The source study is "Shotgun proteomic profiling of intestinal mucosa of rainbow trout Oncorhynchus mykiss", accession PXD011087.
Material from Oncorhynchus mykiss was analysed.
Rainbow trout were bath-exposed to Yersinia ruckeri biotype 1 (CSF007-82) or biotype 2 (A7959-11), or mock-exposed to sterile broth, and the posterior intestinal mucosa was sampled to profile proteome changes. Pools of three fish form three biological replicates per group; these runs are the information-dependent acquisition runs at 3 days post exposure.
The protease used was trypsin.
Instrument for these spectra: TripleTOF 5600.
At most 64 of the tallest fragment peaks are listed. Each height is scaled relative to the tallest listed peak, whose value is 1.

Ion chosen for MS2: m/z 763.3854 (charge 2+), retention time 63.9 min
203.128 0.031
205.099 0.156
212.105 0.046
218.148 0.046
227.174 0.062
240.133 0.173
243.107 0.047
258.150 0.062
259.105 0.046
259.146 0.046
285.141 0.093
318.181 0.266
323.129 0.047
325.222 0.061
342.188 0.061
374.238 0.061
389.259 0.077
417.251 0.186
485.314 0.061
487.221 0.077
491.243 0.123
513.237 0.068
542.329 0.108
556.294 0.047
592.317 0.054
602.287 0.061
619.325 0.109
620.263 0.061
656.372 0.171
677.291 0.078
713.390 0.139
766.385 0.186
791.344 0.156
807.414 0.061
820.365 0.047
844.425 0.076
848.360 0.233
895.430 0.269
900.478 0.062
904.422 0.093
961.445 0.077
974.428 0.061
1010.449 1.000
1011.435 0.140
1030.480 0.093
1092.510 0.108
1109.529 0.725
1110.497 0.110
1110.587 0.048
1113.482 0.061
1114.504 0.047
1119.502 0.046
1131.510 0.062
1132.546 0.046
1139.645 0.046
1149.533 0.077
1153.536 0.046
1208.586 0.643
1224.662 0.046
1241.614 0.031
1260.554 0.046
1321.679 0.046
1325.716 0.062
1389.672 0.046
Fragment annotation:
- 619.325: y5
- 766.385: y6 +F
- 895.430: y7 +E
- 1010.449: y8 +D
- 1109.529: y9 +V
- 1208.586: y10 +V
- 1321.679: y11 +I
- 205.099: b2 +GF
- 318.181: b3 +I
- 417.251: b4 +V
- 602.287: y5-NH3
- 1092.510: y9-NH3
- 1132.546: b10-NH3
- 389.259: a4
Likeliest peptide: GFIVVDEFQNTTR
Match probability: 99%
Runners-up: none found
Modified residues: none
Calculated mass: 1524.7573 Da
Precursor error: -0.7 ppm
Bond coverage: 7 of 12
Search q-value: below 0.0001
Observed mass: 1524.756 Da